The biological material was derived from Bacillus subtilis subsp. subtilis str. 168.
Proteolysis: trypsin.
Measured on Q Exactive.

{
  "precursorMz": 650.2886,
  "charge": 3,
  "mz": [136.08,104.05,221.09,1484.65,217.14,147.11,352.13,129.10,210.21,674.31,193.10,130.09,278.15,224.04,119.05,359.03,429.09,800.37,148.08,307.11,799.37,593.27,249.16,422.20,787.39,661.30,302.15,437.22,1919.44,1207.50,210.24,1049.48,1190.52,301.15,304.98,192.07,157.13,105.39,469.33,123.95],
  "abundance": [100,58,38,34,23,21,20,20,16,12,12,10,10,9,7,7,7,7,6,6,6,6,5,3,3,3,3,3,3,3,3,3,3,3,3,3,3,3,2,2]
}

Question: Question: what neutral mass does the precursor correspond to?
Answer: 1947.844 Da, the result of (m/z minus 1.00728) times 3.

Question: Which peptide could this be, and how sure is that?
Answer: YGMIYVDRDNEGNGSMK [99%]

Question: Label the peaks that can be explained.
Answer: imm(M) at 104.05, y1-H2O at 129.10, y1-NH3 at 130.09, imm(Y) at 136.08, y1 at 147.11, a2 at 193.10, b2 at 221.09, y2 at 278.15, int(GMI) at 302.15, b3 at 352.13, y4 at 422.20, y6 at 593.27, y12++ at 661.30, y14++ at 799.37, y13 at 1484.65

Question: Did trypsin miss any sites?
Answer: Missed cleavage count: 1; located after R8.

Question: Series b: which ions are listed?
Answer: b2 and b3.

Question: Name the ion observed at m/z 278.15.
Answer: For m/z 278.15, the assignment is y2: the last 2 residues (MK), charge 1+.

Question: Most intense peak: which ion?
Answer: m/z: 136.08 | Ion: imm(Y) | Description: the immonium ion of tyrosine